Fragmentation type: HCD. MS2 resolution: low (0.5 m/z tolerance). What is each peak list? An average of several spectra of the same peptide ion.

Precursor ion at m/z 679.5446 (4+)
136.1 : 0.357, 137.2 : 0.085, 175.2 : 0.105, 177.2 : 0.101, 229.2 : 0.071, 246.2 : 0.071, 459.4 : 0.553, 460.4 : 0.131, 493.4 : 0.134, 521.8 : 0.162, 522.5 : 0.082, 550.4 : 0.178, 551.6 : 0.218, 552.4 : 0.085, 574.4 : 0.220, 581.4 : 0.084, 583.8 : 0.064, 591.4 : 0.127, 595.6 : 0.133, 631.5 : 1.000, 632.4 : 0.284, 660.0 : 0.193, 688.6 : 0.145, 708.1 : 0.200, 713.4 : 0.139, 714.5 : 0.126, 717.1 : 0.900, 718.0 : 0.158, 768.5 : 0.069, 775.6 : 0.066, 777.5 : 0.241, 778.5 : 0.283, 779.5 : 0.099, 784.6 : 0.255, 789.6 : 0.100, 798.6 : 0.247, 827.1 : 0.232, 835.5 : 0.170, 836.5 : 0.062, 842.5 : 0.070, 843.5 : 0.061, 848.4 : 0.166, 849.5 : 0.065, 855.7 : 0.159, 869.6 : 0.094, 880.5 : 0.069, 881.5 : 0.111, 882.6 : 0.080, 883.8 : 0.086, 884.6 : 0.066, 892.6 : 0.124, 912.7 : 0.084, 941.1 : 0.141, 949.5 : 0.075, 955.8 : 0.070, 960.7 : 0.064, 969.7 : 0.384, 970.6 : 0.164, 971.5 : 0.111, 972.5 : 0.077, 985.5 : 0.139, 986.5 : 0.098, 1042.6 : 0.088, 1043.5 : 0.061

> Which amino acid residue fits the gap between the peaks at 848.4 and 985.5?
Spacing 137.1 -> histidine (H), residue mass 137.1.

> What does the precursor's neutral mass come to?
The calculation (m/z − 1.00728) × 4 returns 2714.149 Da.

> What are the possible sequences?
RDFGDADAHGFEGGYGGGGGGFGDGGVAR (99%)

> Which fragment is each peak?
136.1: immonium Y
175.2: y1
229.2: y2-NH3
246.2: y2
459.4: y5
460.4: y5 isotope
493.4: b9++
521.8: b10++
574.4: y6
591.4: b5
595.6: b11++
631.5: y7
632.4: y7 isotope
660.0: b12++
688.6: b13++
717.1: b14++
777.5: b7
778.5: y8
779.5: y8 isotope
789.6: b15-H2O++
798.6: b15++
827.1: b16++
835.5: y9
836.5: y9 isotope
848.4: b8
849.5: b8 isotope
855.7: b17++
892.6: y10
912.7: b19++
941.1: b20++
949.5: y11
960.7: b21-H2O++
969.7: b21++
985.5: b9
986.5: b9 isotope
1042.6: b10
1043.5: b10 isotope

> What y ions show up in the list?
y1, y2, y5, y6, y7, y8, y9, y10 and y11.